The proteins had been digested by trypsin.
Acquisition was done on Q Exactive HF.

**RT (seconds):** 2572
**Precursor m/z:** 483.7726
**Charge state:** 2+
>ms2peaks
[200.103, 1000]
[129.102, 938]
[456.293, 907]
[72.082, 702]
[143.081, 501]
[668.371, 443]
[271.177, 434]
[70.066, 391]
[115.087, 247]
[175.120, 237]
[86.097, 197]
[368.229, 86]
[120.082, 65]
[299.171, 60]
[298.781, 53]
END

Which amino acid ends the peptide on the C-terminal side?
It is arginine (R).

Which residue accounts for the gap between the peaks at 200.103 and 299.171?
The gap equals 99.068 and corresponds to valine (V), which has a residue mass of 99.068.

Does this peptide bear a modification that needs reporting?
No, there is none to report.

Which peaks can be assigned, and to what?
70.07 = imm P, 72.08 = imm V, 86.10 = imm L/I, 115.09 = a2, 143.08 = b2, 175.12 = y1, 200.10 = b3, 271.18 = y2-NH3, 299.17 = b4, 368.23 = y3-NH3, 456.29 = y4, 668.37 = y6

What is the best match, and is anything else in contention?
AAGVPDAPIR, confident, 99%

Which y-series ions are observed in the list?
y1, y4 and y6.

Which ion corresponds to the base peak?
mz=200.103; ion=b3; description=the first 3 residues (AAG), charge 1+

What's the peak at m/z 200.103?
m/z 200.103 corresponds to b3, i.e. the first 3 residues (AAG), charge 1+.

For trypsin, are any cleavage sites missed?
No missed cleavages.